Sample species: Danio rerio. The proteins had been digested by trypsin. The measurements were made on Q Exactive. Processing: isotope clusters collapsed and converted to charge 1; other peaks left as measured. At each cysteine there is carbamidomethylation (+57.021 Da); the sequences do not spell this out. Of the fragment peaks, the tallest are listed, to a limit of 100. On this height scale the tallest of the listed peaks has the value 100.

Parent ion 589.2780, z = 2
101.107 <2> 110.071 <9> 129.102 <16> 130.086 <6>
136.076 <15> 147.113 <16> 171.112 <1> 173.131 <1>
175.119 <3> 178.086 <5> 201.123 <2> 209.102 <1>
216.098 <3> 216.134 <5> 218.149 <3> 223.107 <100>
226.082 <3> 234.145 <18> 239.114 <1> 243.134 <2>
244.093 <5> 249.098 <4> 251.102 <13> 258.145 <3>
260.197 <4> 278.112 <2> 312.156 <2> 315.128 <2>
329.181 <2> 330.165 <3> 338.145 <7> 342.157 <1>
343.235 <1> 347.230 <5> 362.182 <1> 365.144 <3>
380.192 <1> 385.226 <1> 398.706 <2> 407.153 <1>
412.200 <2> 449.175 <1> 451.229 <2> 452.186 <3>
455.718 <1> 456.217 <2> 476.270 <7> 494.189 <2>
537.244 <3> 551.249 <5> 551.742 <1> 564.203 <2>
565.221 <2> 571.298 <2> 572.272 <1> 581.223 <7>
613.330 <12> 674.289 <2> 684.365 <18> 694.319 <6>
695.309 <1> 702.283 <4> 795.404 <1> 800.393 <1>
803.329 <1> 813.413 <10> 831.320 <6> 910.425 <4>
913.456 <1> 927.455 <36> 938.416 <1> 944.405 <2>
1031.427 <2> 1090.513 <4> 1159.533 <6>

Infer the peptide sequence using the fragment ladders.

Charge 2+ and m/z 589.2780 put the neutral mass of the precursor at 1176.541 Da.

Stepping through the y ions from the C-terminus, beginning from water plus a proton (19.018):
y1 147.113: +128.095 = K
y2 234.145: +87.032 = S
y3 347.230: +113.085 = L/I
y4 476.270: +129.040 = E
y5 613.330: +137.060 = H
y6 684.365: +71.035 = A
y7 813.413: +129.048 = E
y8 927.455: +114.042 = N
y9 1090.513: +163.058 = Y
Intact peptide (MH+) less the final y ion: 87.04 = S

b series, N-terminal end first, starting from the mass of a proton (1.007):
b2 251.102: +250.095 = a gap that fits S + Y (order open)
b3 365.144: +114.042 = N
b4 494.189: +129.045 = E
b5 565.221: +71.032 = A
b6 702.283: +137.062 = H
b7 831.320: +129.037 = E
b8 944.405: +113.085 = L/I
b9 1031.427: +87.022 = S
Delta (MH+ - H2O - last b): 128.11 = K

This spectrum was matched to SYNEAHEISK, which has a computed mass of 1176.541 Da. The ladders do not distinguish L from I.

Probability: 99%
Assignments: imm K 101.107, imm H 110.071, y(1)-H2O 129.102, y(1)-NH3 130.086, imm Y 136.076, y(1) 147.113, int. IS 201.123, int. AH 209.102, int. NE-CO 216.098, y(2)-H2O 216.134, a(2) 223.107, int. NE-H2O 226.082, y(2) 234.145, int. EI 243.134, int. NE 244.093, b(2) 251.102, int. YN 278.112, int. EIS-H2O 312.156, int. NEA 315.128, int. EIS 330.165, int. EAH 338.145, y(3) 347.230, int. HEI-H2O 362.182, b(3) 365.144, int. HEI 380.192, int. YNE 407.153, int. AHEI 451.229, int. NEAH 452.186, y(8)-NH3++ 455.718, y(8)-NH3++ isotope 456.217, y(4) 476.270, b(4) 494.189, y(9)-NH3++ 537.244, b(5) 565.221, y(5) 613.330, a(6) 674.289, y(6) 684.365, b(6) 702.283, y(7)-H2O 795.404, a(7) 803.329, y(7) 813.413, b(7) 831.320, y(8)-NH3 910.425, y(8) 927.455, b(8) 944.405, b(9) 1031.427, y(9) 1090.513